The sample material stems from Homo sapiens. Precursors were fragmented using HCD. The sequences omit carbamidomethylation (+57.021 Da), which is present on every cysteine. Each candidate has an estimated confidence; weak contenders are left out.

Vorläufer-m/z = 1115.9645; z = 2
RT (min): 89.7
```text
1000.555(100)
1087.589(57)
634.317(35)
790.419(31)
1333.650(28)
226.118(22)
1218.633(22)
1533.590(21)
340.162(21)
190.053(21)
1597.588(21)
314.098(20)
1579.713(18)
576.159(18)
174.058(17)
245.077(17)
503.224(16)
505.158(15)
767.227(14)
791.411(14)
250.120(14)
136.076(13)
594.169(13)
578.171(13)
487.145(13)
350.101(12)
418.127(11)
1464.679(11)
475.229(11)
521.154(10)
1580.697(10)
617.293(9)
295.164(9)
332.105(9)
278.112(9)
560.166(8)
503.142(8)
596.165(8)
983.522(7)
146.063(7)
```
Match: [Acetyl]-MEDSM[Oxidation]DMDMSPLRPQNYL [80%]; else [Acetyl]-M[Oxidation]EDSMDMDMSPLRPQNYL [20%]
Protein: Nucleophosmin (NPM1, P06748) | Location: 1-18 | Taxon: Homo sapiens | Precursor neutral mass: 2229.914 Da
Marked peaks for the first candidate: 295.16 = y2 +YL | 634.32 = y5 +PQN | 790.42 = y6 +R | 1000.56 = y8 +PL | 1087.59 = y9 +S | 1218.63 = y10 +M | 1333.65 = y11 +D | 1464.68 = y12 +M | 1579.71 = y13 +D | 174.06 = b1 +[Acetyl]-M | 418.13 = b3 +ED | 505.16 = b4 +S | 767.23 = b6 +M[Oxidation]D | 1597.59 = b13 | 617.29 = y5-NH3 | 983.52 = y8-NH3 | 487.15 = b4-H2O | 1533.59 = b13-CH4SO | 146.06 = a1 | 226.12 = int. PQ | 245.08 = int. ED | 250.12 = int. NY-CO | 278.11 = int. NY | 314.10 = int. EDS-H2O | 332.11 = int. EDS | 340.16 = int. PQN | 350.10 = int. DSM[Oxidation] | 503.22 = int. PQNY | 136.08 = immonium Y